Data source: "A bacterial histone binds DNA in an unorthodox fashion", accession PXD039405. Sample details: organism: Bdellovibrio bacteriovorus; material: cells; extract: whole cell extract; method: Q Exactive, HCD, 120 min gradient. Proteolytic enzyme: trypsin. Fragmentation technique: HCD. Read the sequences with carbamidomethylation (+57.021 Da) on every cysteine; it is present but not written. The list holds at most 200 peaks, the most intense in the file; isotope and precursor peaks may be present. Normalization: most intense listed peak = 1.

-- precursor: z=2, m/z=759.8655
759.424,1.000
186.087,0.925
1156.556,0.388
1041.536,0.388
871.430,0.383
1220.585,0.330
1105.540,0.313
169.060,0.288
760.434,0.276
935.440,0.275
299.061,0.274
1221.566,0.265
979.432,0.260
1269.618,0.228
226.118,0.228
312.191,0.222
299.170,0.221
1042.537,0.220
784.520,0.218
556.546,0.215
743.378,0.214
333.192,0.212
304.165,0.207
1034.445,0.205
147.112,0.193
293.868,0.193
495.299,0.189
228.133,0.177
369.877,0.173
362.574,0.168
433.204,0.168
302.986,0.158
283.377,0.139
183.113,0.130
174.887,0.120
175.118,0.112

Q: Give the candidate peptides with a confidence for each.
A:
1. GQLDGIQNM(+15.99)IEER: very high, 99%

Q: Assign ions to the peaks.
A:
b2: 186.087
y10-CH4SO: 1156.556
y9-CH4SO: 1041.536
y7-CH4SO: 871.430
y9: 1105.540
b2-NH3: 169.060
y7: 935.440
b3: 299.170
y9-CH4SO M+1: 1042.537
y2: 304.165
y3: 433.204
y1: 175.118

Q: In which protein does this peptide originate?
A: Transcriptional regulator (B9G79_08065, A0A1Z3N7W0, Bdellovibrio bacteriovorus), residues 23 to 35.

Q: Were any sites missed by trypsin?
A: Zero.

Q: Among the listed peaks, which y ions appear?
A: y1, y2, y3, y7 and y9.

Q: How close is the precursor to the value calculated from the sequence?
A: By calculation the m/z is 759.8645, which means an error of +1.3 ppm.